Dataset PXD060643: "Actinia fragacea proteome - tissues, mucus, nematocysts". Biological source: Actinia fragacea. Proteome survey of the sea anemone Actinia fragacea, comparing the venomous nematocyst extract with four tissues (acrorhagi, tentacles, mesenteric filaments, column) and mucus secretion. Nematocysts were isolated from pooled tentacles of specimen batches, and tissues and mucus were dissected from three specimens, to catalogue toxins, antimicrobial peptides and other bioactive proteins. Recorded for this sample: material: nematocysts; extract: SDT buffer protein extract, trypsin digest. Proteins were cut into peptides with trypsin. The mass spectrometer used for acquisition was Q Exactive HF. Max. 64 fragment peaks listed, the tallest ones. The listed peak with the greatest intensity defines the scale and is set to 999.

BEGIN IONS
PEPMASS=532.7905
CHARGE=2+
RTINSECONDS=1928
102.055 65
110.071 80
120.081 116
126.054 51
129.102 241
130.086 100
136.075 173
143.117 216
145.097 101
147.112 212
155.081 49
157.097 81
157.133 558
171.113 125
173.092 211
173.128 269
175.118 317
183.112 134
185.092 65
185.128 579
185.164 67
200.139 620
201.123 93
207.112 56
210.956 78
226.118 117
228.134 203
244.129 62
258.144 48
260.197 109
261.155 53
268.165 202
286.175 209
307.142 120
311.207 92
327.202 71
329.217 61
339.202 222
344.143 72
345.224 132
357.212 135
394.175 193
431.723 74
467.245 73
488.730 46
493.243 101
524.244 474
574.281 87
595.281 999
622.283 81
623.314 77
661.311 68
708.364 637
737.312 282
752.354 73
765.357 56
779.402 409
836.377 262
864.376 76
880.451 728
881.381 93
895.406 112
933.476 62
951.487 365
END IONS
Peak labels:
mz,ion
175.12,y1+ +R
524.24,y4+ +GYE
595.28,y5+ +A
708.36,y6+ +I
779.40,y7+ +A
880.45,y8+ +T
951.49,y9+ +A
185.13,b2+ +IA
286.18,b3+ +T
357.21,b4+ +A
431.72,y8-H2O++
933.48,y9-H2O+
467.25,y9-H2O++
268.17,b3-H2O+
339.20,b4-H2O+
157.13,a2+
329.22,a4+
145.10,internal AT-CO
155.08,internal AT-H2O
173.09,internal AT
226.12,internal ATA-H2O
244.13,internal ATA
102.06,immonium E
136.08,immonium Y
Potential peptides:
- IATAIAGYER	almost certain, 99%
PTMs: none; Molecular formula: C47H77N13O15; Calculated monoisotopic mass: 1063.5662 Da; Explained intensity: 57%; Backbone bonds with an ion: 7 of 9; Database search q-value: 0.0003; Precursor neutral mass: 1063.566 Da; Order not shown by the fragments: G7-E9
Probably co-isolated: NLVDEVSC[Carbamidomethyl]K, 2+, precursor 532.26. Ions: y1+ 147.11, b2+ 228.13, y2+ 307.14, b3+ 327.20, y3+ 394.18, y4+ 493.24, y5+ 622.28, y6+ 737.31, y7+ 836.38